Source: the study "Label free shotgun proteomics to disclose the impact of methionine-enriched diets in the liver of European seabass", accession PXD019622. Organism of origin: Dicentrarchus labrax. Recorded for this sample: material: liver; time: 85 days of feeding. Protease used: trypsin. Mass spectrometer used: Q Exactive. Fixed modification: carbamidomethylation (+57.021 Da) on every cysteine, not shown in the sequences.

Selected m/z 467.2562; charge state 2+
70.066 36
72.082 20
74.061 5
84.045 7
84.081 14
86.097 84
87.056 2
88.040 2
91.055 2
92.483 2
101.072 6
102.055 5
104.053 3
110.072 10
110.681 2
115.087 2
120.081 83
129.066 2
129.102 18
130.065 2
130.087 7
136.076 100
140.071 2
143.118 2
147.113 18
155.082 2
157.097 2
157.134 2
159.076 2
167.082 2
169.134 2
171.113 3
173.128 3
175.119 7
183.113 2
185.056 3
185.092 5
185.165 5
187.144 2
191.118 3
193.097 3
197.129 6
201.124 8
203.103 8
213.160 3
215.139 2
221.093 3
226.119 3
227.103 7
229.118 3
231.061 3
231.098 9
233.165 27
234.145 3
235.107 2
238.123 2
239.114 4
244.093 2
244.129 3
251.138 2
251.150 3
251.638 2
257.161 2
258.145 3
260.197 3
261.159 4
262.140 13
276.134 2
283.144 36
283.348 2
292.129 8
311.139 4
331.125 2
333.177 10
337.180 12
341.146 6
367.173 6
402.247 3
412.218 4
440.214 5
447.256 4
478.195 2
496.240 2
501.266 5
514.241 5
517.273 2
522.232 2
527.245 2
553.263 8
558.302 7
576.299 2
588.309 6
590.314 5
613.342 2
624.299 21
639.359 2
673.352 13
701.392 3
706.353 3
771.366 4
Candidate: FLPENVSK (prob. 95%)
Mods: none; Molecular formula: C43H68N10O13; Explained intensity: 46%; Bonds covered: 5 of 7; Precursor neutral mass: 932.498 Da; Order taken from the database: F1-L2, N5-V6
Annotation: 70.066 -> imm. P; 72.082 -> imm. V; 84.045 -> imm. E-H2O; 84.081 -> imm. K-NH3; 86.097 -> imm. L/I; 87.056 -> imm. N; 102.055 -> imm. E; 120.081 -> imm. F; 129.102 -> y1-H2O+; 130.087 -> y1-NH3+; 147.113 -> y1+; 233.165 -> a2+; 234.145 -> y2+; 261.159 -> b2+; 337.180 -> y6++; 341.146 -> internal PEN; 440.214 -> internal PENV; 447.256 -> y4+; 527.245 -> internal PENVS; 576.299 -> y5+; 673.352 -> y6+
Another precursor seems to contribute: YFAGYADK/2 at m/z 467.72, with 262.140 -> y2+; 311.139 -> b2+; 333.177 -> y3+; 496.240 -> y4+; 553.263 -> y5+; 624.299 -> y6+; 771.366 -> y7+